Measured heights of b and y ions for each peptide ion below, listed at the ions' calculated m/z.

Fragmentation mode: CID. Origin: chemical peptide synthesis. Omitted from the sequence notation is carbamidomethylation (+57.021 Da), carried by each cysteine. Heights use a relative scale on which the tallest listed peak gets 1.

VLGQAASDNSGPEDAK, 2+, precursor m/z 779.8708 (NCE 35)
1. 333.177 0.07 (y3)
2. 398.240 0.13 (b4)
3. 469.277 0.20 (b5)
4. 540.314 0.20 (b6)
5. 559.272 0.27 (y5)
6. 616.294 0.33 (y6)
7. 627.346 0.07 (b7)
8. 645.284 0.27 (y13^2)
9. 673.795 0.87 (y14^2)
10. 703.326 0.27 (y7)
11. 730.337 0.33 (y15^2)
12. 742.373 0.20 (b8)
13. 817.369 0.33 (y8)
14. 856.416 0.13 (b9)
15. 932.396 0.40 (y9)
16. 943.448 0.13 (b10)
17. 1019.428 1.00 (y10)
18. 1090.465 0.87 (y11)
19. 1161.502 0.53 (y12)
20. 1226.565 0.07 (b13)
21. 1341.592 0.20 (b14)
22. 1346.582 0.13 (y14)

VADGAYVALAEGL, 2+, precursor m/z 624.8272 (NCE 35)
1. 189.123 0.05 (y2)
2. 286.140 0.01 (b3)
3. 318.166 0.08 (y3)
4. 343.161 0.11 (b4)
5. 389.203 0.37 (y4)
6. 414.198 0.11 (b5)
7. 502.287 0.45 (y5)
8. 573.324 1.00 (y6)
9. 577.262 0.30 (b6)
10. 672.393 0.26 (y7)
11. 676.330 0.86 (b7)
12. 747.367 0.47 (b8)
13. 835.456 0.20 (y8)
14. 860.451 0.67 (b9)
15. 906.493 0.03 (y9)
16. 931.488 0.19 (b10)
17. 963.515 0.03 (y10)
18. 1060.531 0.23 (b11)
19. 1078.542 0.01 (y11)
20. 1117.552 0.13 (b12)
21. 1149.579 0.02 (y12)

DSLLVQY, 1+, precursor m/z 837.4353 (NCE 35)
1. 310.140 0.10 (y2)
2. 316.150 0.11 (b3)
3. 409.208 0.16 (y3)
4. 429.234 0.38 (b4)
5. 522.292 0.04 (y4)
6. 528.303 1.00 (b5)
7. 635.376 0.06 (y5)
8. 656.361 0.62 (b6)
9. 722.408 0.01 (y6)

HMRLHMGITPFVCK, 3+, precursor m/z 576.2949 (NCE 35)
1. 213.108 0.15 (b3^2)
2. 269.107 0.08 (b2)
3. 307.143 0.38 (y2)
4. 325.670 0.15 (y5^2)
5. 338.179 0.38 (b5^2)
6. 376.194 0.15 (y6^2)
7. 403.699 0.69 (b6^2)
8. 406.212 0.15 (y3)
9. 432.736 0.62 (y7^2)
10. 461.247 0.15 (y8^2)
11. 488.752 0.85 (b8^2)
12. 526.767 0.31 (y9^2)
13. 538.292 0.15 (b4)
14. 539.276 0.69 (b9^2)
15. 553.280 0.23 (y4)
16. 650.333 1.00 (y5)
17. 651.839 0.31 (y11^2)
18. 661.336 0.85 (b11^2)
19. 675.351 0.46 (b5)
20. 710.871 1.00 (b12^2)
21. 729.889 0.54 (y12^2)
22. 751.381 0.62 (y6)
23. 790.886 0.46 (b13^2)
24. 795.409 0.85 (y13^2)
25. 806.391 0.38 (b6)
26. 864.465 0.15 (y7)
27. 921.486 0.62 (y8)
28. 976.497 0.15 (b8)
29. 1052.527 0.15 (y9)

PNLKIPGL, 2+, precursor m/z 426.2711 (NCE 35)
1. 132.102 0.04 (y1)
2. 189.123 0.03 (y2)
3. 212.103 0.46 (b2)
4. 227.145 0.02 (b4^2)
5. 286.176 1.00 (y3)
6. 320.723 0.01 (y6^2)
7. 325.187 0.24 (b3)
8. 332.213 0.12 (b6^2)
9. 360.724 0.32 (b7^2)
10. 377.745 0.04 (y7^2)
11. 399.260 0.12 (y4)
12. 453.282 0.17 (b4)
13. 527.355 0.34 (y5)
14. 566.366 0.56 (b5)
15. 640.439 0.59 (y6)
16. 663.419 0.03 (b6)
17. 720.440 0.11 (b7)
18. 754.482 0.28 (y7)

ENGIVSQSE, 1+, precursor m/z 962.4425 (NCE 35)
1. 363.151 0.08 (y3)
2. 414.198 0.17 (b4)
3. 450.183 0.50 (y4)
4. 513.267 0.42 (b5)
5. 549.251 0.71 (y5)
6. 600.299 0.17 (b6)
7. 662.336 0.04 (y6)
8. 719.357 0.28 (y7)
9. 728.357 1.00 (b7)
10. 815.389 0.75 (b8)
11. 833.400 0.04 (y8)

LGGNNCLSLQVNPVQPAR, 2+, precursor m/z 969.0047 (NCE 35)
1. 343.209 0.38 (y3)
2. 456.220 0.02 (b5)
3. 471.267 0.15 (y4)
4. 570.336 0.04 (y5)
5. 616.251 0.02 (b6)
6. 667.389 1.00 (y6)
7. 729.335 0.04 (b7)
8. 741.398 0.01 (y13^2)
9. 781.432 0.84 (y7)
10. 798.420 0.04 (y14^2)
11. 816.367 0.04 (b8)
12. 880.500 0.31 (y8)
13. 883.952 0.04 (y16^2)
14. 912.463 0.18 (y17^2)
15. 929.451 0.11 (b9)
16. 1008.559 0.41 (y9)
17. 1057.510 0.09 (b10)
18. 1121.643 0.22 (y10)
19. 1156.578 0.27 (b11)
20. 1208.675 0.36 (y11)
21. 1270.621 0.39 (b12)
22. 1321.759 0.10 (y12)
23. 1367.674 0.02 (b13)
24. 1466.742 0.14 (b14)
25. 1481.789 0.07 (y13)
26. 1594.801 0.42 (b15)
27. 1595.832 0.34 (y14)
28. 1762.891 0.06 (b17)

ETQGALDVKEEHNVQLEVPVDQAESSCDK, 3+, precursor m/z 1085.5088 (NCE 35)
1. 398.661 0.04 (y7^2)
2. 509.202 0.01 (y4)
3. 596.234 0.04 (y5)
4. 600.299 0.02 (b6)
5. 618.264 0.04 (y11^2)
6. 667.798 0.02 (y12^2)
7. 669.320 0.02 (b12^2)
8. 715.326 0.03 (b7)
9. 725.277 0.03 (y6)
10. 726.342 0.05 (b13^2)
11. 775.876 0.06 (b14^2)
12. 788.862 0.01 (y14^2)
13. 796.314 0.06 (y7)
14. 814.394 0.03 (b8)
15. 839.905 0.09 (b15^2)
16. 852.891 0.02 (y15^2)
17. 896.447 0.13 (b16^2)
18. 924.373 0.09 (y8)
19. 942.489 0.03 (b9)
20. 960.969 0.32 (b17^2)
21. 1010.503 0.61 (b18^2)
22. 1027.976 0.05 (y18^2)
23. 1039.400 0.10 (y9)
24. 1059.029 0.03 (b19^2)
25. 1071.532 0.03 (b10)
26. 1108.563 0.03 (b20^2)
27. 1138.468 0.02 (y10)
28. 1157.019 0.04 (y20^2)
29. 1166.077 0.06 (b21^2)
30. 1200.574 0.03 (b11)
31. 1221.066 0.03 (y21^2)
32. 1230.106 0.02 (b22^2)
33. 1235.521 1.00 (y11)
34. 1265.625 0.02 (b23^2)
35. 1270.600 0.10 (y22^2)
36. 1328.114 0.08 (y23^2)
37. 1330.146 0.04 (b24^2)
38. 1334.589 0.16 (y12)
39. 1337.633 0.03 (b12)
40. 1384.656 0.08 (y24^2)
41. 1417.178 0.01 (b26^2)
42. 1420.174 0.08 (y25^2)
43. 1448.685 0.07 (y26^2)
44. 1451.676 0.02 (b13)
45. 1463.632 0.12 (y13)
46. 1512.714 0.01 (y27^2)
47. 1550.745 0.03 (b14)
48. 1554.707 0.04 (b28^2)
49. 1576.716 0.08 (y14)
50. 1704.775 0.03 (y15)

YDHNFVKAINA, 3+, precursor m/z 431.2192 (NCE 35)
1. 204.098 0.04 (y2)
2. 208.582 0.02 (b3^2)
3. 308.195 0.03 (y6^2)
4. 317.182 0.01 (y3)
5. 339.138 0.07 (b5^2)
6. 381.729 0.02 (y7^2)
7. 388.219 0.02 (y4)
8. 388.672 0.24 (b6^2)
9. 416.156 0.64 (b3)
10. 488.238 0.04 (b8^2)
11. 507.280 0.07 (y9^2)
12. 516.314 0.20 (y5)
13. 530.199 0.03 (b4)
14. 544.780 0.24 (b9^2)
15. 564.793 0.04 (y10^2)
16. 601.801 1.00 (b10^2)
17. 615.382 0.06 (y6)
18. 677.268 0.03 (b5)
19. 776.336 0.06 (b6)

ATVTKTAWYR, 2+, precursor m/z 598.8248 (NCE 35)
1. 175.119 0.03 (y1)
2. 272.160 0.03 (b3)
3. 301.679 0.01 (b6^2)
4. 337.198 0.02 (b7^2)
5. 338.182 0.09 (y2)
6. 348.677 0.01 (y5^2)
7. 373.208 0.18 (b4)
8. 412.724 0.06 (y6^2)
9. 430.237 0.02 (b8^2)
10. 463.248 0.23 (y7^2)
11. 501.303 0.07 (b5)
12. 511.769 0.05 (b9^2)
13. 512.782 0.53 (y8^2)
14. 524.262 0.23 (y3)
15. 563.306 0.25 (y9^2)
16. 595.299 0.06 (y4)
17. 673.388 0.04 (b7)
18. 696.346 1.00 (y5)
19. 824.441 0.38 (y6)
20. 859.467 0.04 (b8)
21. 925.489 0.40 (y7)
22. 1022.531 0.08 (b9)
23. 1024.557 0.08 (y8)

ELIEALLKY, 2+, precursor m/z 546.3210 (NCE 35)
1. 182.081 0.56 (y1)
2. 243.134 0.12 (b2)
3. 310.176 0.38 (y2)
4. 356.218 0.04 (b3)
5. 423.260 0.22 (y3)
6. 425.258 0.05 (y7^2)
7. 455.784 0.71 (b8^2)
8. 485.261 0.02 (b4)
9. 536.344 0.14 (y4)
10. 556.298 0.05 (b5)
11. 607.381 0.14 (y5)
12. 669.382 0.18 (b6)
13. 736.424 0.19 (y6)
14. 782.466 0.70 (b7)
15. 849.508 0.12 (y7)
16. 910.561 1.00 (b8)